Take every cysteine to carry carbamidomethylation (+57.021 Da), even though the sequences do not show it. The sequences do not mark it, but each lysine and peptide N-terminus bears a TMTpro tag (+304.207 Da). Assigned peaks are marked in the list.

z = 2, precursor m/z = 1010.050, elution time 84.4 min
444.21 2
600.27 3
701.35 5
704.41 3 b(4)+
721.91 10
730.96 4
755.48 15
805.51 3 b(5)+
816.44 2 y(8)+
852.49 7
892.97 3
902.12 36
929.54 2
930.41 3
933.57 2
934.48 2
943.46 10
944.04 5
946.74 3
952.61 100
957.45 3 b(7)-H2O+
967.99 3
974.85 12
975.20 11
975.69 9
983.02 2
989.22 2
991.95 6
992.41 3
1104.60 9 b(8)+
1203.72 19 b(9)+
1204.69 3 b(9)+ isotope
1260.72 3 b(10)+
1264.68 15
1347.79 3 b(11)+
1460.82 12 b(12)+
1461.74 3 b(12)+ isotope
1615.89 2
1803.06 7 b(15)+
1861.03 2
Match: SLQATGLEVGSIQDVTP, probability 99%
PTMs: only the fixed ones | Elemental formula: C81[13C]7H148N20[15N]2O31 | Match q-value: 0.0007 | Source protein: Small ribosomal subunit protein uS11 (rpsK, A0A291QDQ8) | Neutral mass: 2018.085 Da | Order taken from the database: S1-A4, G6-E8, Q13-V15, T16-P17

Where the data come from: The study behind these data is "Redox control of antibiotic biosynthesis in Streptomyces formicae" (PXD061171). Derived from Streptomyces formicae. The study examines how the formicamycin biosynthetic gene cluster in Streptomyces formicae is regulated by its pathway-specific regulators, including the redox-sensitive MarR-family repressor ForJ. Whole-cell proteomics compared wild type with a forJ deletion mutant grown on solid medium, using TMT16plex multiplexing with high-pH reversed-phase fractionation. Sample details: material: whole-cell biomass; medium: SFM agar; time: 5 days growth. The protein sample was treated with trypsin for digestion. The instrument in this experiment was Orbitrap Eclipse; ions were fragmented by CID. Fragment m/z values are accurate only to about 0.5.